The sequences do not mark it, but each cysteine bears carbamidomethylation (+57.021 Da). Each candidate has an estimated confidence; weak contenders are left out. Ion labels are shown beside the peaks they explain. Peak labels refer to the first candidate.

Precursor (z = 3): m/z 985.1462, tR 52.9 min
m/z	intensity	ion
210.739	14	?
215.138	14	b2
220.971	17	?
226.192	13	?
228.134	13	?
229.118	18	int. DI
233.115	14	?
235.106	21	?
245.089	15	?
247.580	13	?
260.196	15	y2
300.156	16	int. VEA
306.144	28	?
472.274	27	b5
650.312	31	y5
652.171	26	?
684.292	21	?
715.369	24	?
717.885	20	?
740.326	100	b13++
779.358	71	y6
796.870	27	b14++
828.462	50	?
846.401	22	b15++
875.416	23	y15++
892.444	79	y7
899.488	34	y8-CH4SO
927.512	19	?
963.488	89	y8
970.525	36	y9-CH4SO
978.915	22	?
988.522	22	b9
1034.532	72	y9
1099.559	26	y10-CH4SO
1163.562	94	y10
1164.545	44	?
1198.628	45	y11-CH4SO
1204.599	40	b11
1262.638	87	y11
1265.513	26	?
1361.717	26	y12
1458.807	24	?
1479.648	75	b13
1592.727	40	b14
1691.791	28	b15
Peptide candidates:
1. ITTGVKDICTDCDLVVEAAIENM[Oxidation]EIK (very high, 99%)
Modified residues: oxidation on M23
Elemental formula: C123H209N31O46S3
Mass error: +1.3 ppm
Cleavages seen: 14 of 25
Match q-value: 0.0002
Protein match: 3-hydroxybutyryl-CoA dehydrogenase (ANACAC_00254, B0M9N2)
Location: 69-94
Organism: Anaerostipes caccae
Order taken from the database: I1-T2, T3-V5, K6-C9, T10-D11, C12-D13, N22-E24, I25-K26

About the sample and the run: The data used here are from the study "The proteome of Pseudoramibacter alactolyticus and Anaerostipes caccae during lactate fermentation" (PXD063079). Species listed for the study: Anaerostipes caccae and Pseudoramibacter alactolyticus. The sample: material: cells; time: mid-exponential phase. The digesting enzyme was trypsin. Precursors were fragmented using HCD; instrument: Q Exactive.